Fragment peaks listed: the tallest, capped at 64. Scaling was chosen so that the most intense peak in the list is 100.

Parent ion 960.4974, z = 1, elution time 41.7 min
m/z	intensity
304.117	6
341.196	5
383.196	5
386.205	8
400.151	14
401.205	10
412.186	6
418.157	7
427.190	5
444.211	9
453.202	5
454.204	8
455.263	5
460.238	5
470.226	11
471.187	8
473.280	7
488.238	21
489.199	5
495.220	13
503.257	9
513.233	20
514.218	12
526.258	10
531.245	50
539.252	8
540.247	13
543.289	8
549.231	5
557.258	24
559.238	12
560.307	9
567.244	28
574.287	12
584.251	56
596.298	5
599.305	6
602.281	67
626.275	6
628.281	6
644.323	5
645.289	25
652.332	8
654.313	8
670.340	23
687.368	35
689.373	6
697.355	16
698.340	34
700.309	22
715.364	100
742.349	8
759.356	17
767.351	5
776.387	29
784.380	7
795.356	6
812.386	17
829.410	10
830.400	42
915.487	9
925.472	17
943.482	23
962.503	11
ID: AISESNINL
Confidence: almost certain
Competing matches: -
PTMs: none | Chemical formula: C40H69N11O16 | Monoisotopic mass: 959.4924 Da | Precursor mass error: -2.3 ppm | Explained intensity: 44% | Residues whose order the peaks leave open: A1-I2, S3-E4
Annotation: internal SES = 304.117, b4-H2O+ = 383.196, b4+ = 401.205, internal SESN = 418.157, internal ESNI = 444.211, y4-H2O+ = 455.263, a5+ = 460.238, b5-H2O+ = 470.226, b5+ = 488.238, y5+ = 560.307, a6+ = 574.287, b6+ = 602.281, a7+ = 687.368, b7-H2O+ = 697.355, b7-NH3+ = 698.340, b7+ = 715.364, y7-NH3+ = 759.356, y7+ = 776.387, b8-NH3+ = 812.386, b8+ = 829.410, precursor-NH3+ = 943.482

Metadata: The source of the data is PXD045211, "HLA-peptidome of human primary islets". The sample is from Homo sapiens. Recorded for this sample: material: pancreatic islets; clinical group: non-diabetic donor; treatment: none (untreated); extract: HLA class I-bound peptides (W6/32 immunoprecipitation). No digest: the peptides were measured without adding a protease. Data acquired on timsTOF SCP.